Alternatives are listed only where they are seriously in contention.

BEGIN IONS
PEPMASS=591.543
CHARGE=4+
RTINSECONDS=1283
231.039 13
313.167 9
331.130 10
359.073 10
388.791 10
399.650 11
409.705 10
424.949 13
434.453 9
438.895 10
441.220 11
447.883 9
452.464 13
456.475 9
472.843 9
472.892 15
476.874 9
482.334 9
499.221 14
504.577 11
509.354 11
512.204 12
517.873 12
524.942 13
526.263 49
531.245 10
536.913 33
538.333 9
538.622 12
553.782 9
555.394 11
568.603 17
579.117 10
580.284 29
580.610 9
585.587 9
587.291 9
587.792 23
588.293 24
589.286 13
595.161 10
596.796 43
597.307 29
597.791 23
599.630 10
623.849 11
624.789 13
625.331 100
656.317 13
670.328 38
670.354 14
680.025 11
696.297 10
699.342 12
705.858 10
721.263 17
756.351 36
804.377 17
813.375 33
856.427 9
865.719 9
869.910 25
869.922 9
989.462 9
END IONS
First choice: RSFRSVGGSGGGSFGDNLVTRSY (good)
Backbone bonds with an ion: 6 of 22
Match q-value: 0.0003
Peaks accounted for: y5 2+ (313.167), b16 3+ (504.577), y4 (526.263), b18 3+ (580.284), precursor-NH3 4+ (587.291), b13-H2O 2+ (587.792), b13-H2O 2+ iso1 (588.293), b13 2+ (596.796), y5 (625.331), b14 2+ (670.328), b16 2+ (756.351), b17-H2O 2+ (804.377), b17 2+ (813.375), b18 2+ (869.922)

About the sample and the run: Sampled organism(s): Mus musculus. Recorded for this sample: material: kidney; extract: endogenous peptide extract. The peptides went into the measurement without being digested by a protease. Source instrument: timsTOF HT.